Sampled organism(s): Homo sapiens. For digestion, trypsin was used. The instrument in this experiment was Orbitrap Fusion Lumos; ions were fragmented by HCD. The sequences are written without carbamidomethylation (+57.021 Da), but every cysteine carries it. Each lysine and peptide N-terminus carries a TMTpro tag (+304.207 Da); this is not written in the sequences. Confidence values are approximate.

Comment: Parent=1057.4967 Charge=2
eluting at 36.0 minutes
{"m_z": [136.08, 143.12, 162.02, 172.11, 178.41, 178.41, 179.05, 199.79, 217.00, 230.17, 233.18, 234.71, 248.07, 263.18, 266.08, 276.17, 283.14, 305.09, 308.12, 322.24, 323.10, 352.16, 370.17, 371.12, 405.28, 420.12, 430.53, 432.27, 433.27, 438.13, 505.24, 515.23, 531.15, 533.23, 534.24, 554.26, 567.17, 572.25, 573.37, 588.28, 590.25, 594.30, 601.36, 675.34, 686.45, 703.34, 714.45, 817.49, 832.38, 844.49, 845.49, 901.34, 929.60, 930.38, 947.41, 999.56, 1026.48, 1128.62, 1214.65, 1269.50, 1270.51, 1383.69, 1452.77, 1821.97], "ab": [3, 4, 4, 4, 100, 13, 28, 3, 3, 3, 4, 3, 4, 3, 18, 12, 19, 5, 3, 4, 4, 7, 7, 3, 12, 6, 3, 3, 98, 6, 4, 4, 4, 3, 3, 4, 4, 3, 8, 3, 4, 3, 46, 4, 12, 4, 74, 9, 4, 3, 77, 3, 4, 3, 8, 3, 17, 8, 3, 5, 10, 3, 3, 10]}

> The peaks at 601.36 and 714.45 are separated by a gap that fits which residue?
The match is leucine or isoleucine (L/I): gap 113.09, residue mass 113.08.

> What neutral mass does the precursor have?
Mass (neutral) 2112.979 Da, computed as (m/z − 1.00728) × 2.

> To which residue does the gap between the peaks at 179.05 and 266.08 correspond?
They sit 87.03 apart, and that matches serine (S) (residue mass 87.03).

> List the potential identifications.
1) QPAIMPGQSYGLEDGSC | near certain, 99%

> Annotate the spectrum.
- 136.08: immonium Y
- 179.05: y(1)
- 248.07: y(2)-H2O
- 266.08: y(2)
- 283.14: internal PGQ
- 305.09: y(3)-H2O
- 308.12: internal SYG
- 323.10: y(3)
- 370.17: internal PGQS
- 405.28: a(1)
- 420.12: y(4)-H2O
- 433.27: b(1)
- 438.13: y(4)
- 533.23: internal PGQSY
- 567.17: y(5)
- 573.37: a(3)
- 590.25: internal PGQSYG
- 601.36: b(3)
- 686.45: a(4)
- 714.45: b(4)
- 817.49: a(5)
- 845.49: b(5)
- 999.56: b(7)
- 1214.65: b(9)
- 1269.50: y(12)

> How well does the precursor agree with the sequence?
theoretical_mz=1057.4963; error=+0.4 ppm.

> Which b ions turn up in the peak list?
b1, b3, b4, b5, b7 and b9.

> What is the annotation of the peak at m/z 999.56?
The signal at m/z 999.56 corresponds to b(7), namely the first 7 residues (QPAIMPG), charge 1+.